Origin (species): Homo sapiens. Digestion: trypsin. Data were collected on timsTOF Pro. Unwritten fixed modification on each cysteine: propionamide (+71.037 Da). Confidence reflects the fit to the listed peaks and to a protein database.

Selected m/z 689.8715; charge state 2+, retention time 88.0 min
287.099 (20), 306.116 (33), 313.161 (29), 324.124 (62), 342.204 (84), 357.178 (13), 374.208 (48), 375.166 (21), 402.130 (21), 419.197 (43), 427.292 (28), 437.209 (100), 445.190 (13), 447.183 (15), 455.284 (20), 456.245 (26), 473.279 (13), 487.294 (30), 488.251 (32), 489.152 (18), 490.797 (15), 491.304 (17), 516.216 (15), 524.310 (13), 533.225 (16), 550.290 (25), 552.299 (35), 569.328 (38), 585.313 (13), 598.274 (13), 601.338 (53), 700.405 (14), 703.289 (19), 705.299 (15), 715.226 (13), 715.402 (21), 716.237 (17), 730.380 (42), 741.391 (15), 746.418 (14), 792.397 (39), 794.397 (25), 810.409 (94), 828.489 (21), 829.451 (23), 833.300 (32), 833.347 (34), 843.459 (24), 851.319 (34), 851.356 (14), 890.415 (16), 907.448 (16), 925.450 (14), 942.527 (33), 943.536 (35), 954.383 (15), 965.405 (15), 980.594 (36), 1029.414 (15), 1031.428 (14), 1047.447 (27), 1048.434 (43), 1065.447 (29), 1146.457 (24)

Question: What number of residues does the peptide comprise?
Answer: Number of residues: 12.

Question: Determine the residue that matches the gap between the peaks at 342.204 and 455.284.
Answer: The gap comes to 113.080. The residue that fits is leucine or isoleucine (L/I), residue mass 113.084.

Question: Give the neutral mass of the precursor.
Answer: 1377.728 Da, where the mass equals 2 times (m/z − 1.00728).

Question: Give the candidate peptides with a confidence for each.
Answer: VIEINPYLLGTM(+15.99) (99%)

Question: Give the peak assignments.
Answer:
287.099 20 ?
306.116 33 y3-H2O+
313.161 29 ?
324.124 62 y3+
342.204 84 b3+
357.178 13 EIN internal
374.208 48 PYL internal
375.166 21 NPY internal
402.130 21 ?
419.197 43 y4-H2O+
427.292 28 a4+
437.209 100 y4+
445.190 13 ?
447.183 15 ?
455.284 20 b4+
456.245 26 ?
473.279 13 ?
487.294 30 PYLL internal
488.251 32 INPY internal
489.152 18 ?
490.797 15 ?
491.304 17 ?
516.216 15 ?
524.310 13 ?
533.225 16 ?
550.290 25 y5+
552.299 35 b5-NH3+
569.328 38 b5+
585.313 13 ?
598.274 13 ?
601.338 53 ?
700.405 14 ?
703.289 19 ?
705.299 15 ?
715.226 13 ?
715.402 21 ?
716.237 17 ?
730.380 42 ?
741.391 15 ?
746.418 14 ?
792.397 39 y7-H2O+
794.397 25 ?
810.409 94 y7+
828.489 21 ?
829.451 23 b7+
833.300 32 ?
833.347 34 ?
843.459 24 ?
851.319 34 ?
851.356 14 ?
890.415 16 ?
907.448 16 ?
925.450 14 ?
942.527 33 b8+
943.536 35 b8+ iso1
954.383 15 ?
965.405 15 ?
980.594 36 ?
1029.414 15 ?
1031.428 14 ?
1047.447 27 ?
1048.434 43 ?
1065.447 29 ?
1146.457 24 ?

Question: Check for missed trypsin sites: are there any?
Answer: No site was missed.

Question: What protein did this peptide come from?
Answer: Proteasome subunit beta type-5 (PSMB5, P28074), residues 93 to 104; the same sequence is also encoded elsewhere (other genes: 1).